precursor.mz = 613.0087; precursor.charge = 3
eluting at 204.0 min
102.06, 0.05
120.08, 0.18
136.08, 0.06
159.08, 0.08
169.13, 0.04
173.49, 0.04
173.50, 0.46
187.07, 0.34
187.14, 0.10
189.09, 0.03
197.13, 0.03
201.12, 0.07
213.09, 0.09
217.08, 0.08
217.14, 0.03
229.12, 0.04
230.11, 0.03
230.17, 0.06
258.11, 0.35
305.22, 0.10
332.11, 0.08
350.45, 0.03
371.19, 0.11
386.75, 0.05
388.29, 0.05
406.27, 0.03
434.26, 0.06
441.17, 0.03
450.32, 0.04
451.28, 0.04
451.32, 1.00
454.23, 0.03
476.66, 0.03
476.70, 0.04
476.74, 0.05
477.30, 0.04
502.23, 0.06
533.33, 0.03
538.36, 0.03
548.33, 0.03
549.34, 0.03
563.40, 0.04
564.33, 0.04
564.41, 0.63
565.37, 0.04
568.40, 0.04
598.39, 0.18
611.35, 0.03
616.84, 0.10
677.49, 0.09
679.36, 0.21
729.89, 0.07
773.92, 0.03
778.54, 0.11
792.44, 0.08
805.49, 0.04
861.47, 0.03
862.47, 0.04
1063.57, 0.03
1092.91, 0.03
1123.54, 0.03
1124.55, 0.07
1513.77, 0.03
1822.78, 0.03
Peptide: DAALMVTNDGATILK[TMTpro]
How sure: high, 99%
Not ruled out: none
Modified residues: a TMTpro tag on K15
Chemical formula: C73[13C]7H138N18[15N]2O26S
Precursor error: +3.0 ppm
From protein: T-complex protein 1 subunit beta (Cct2, P80314)
Position in protein: 58-72
Taxon: Mus musculus
Precursor neutral mass: 1836.004 Da
Residues whose order the peaks leave open: D1-A2, V6-A11
Interpreted peaks: y1 = 451.32; y2 = 564.41; b3 = 258.11; b2 = 187.07; b4 = 371.19; y4 = 778.54; tag ion = 305.22; y3 = 677.49; a2 = 159.08; int(VT) = 201.12; b5 = 502.23; a3 = 230.11

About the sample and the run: Organism: Mus musculus. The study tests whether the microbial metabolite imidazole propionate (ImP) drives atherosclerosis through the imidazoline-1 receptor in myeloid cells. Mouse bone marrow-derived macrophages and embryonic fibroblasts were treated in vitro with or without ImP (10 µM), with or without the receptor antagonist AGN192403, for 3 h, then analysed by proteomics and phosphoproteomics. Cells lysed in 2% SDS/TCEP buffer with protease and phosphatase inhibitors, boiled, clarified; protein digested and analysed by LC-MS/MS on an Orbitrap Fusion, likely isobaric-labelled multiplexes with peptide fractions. The enzyme used for digestion was trypsin. Spectra were recorded on Orbitrap Fusion using HCD fragmentation.